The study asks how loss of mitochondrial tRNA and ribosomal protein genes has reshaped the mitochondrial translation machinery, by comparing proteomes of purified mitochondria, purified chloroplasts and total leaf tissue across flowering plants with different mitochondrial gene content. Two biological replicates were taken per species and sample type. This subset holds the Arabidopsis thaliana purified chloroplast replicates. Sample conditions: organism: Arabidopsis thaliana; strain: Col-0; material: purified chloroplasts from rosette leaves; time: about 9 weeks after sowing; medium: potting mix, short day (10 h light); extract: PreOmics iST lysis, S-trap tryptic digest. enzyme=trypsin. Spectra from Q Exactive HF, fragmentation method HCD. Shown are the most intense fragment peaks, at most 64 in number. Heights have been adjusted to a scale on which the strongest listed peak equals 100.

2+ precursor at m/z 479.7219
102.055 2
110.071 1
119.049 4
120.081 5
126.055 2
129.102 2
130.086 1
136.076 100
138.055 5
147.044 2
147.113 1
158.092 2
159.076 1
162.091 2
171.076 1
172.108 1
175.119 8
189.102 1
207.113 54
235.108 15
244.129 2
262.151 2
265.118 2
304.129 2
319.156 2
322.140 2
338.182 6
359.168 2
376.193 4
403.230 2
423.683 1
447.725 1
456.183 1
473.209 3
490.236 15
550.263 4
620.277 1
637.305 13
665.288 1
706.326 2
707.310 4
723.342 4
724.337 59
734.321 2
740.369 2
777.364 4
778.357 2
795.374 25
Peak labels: 175.119 [y1 +R]; 262.151 [y2 +S]; 376.193 [y4 +GG]; 490.236 [y5 +N]; 637.305 [y6 +F]; 319.156 [y6(2+)]; 795.374 [y8 +GT]; 322.140 [b3 +YGT]; 158.092 [y1-NH3]; 359.168 [y4-NH3]; 473.209 [y5-NH3]; 620.277 [y6-NH3]; 777.364 [y8-H2O]; 304.129 [b3-H2O]; 159.076 [internal GT]; 120.081 [immonium F]; 136.076 [immonium Y]
Proposed sequence: YGTFNGGSR
Assignment confidence: 95%
Modified residues: none | Bonds covered: 6 of 8